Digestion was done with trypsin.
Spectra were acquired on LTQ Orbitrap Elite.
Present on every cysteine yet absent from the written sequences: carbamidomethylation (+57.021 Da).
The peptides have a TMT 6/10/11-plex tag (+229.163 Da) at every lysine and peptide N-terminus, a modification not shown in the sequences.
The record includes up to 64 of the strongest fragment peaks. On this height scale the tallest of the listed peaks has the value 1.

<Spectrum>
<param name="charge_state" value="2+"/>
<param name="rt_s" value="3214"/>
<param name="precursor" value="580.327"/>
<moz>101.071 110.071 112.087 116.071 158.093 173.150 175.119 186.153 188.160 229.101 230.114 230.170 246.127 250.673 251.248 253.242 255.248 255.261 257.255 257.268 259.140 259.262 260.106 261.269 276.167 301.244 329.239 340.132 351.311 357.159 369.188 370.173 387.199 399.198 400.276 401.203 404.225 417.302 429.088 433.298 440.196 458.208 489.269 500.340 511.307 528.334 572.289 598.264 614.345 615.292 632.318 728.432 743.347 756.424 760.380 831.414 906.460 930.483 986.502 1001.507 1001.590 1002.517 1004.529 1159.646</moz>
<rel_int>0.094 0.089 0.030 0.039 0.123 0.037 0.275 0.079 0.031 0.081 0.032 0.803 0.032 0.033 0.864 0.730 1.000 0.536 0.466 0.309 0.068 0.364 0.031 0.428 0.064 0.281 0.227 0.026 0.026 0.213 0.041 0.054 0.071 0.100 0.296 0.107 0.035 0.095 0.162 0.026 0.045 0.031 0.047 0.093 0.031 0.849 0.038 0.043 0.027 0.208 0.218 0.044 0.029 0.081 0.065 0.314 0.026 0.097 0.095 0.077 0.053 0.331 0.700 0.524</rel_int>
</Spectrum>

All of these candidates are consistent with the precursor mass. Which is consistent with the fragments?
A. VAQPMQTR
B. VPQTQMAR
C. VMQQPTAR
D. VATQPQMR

Option A.

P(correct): 99%
Interpreted peaks: 101.071 [immonium Q] | 112.087 [immonium R-NH3] | 158.093 [y1-NH3] | 175.119 [y1] | 230.170 [cleaved tag] | 259.140 [y2-NH3] | 276.167 [y2] | 301.244 [a1] | 329.239 [b1] | 357.159 [int. QPM] | 387.199 [y3-NH3] | 400.276 [b2] | 404.225 [y3] | 458.208 [int. PMQT] | 500.340 [a3] | 511.307 [b3-NH3] | 528.334 [b3] | 615.292 [y5-NH3] | 632.318 [y5] | 728.432 [a5] | 743.347 [y6-NH3] | 756.424 [b5] | 760.380 [y6] | 831.414 [y7] | 1159.646 [precursor]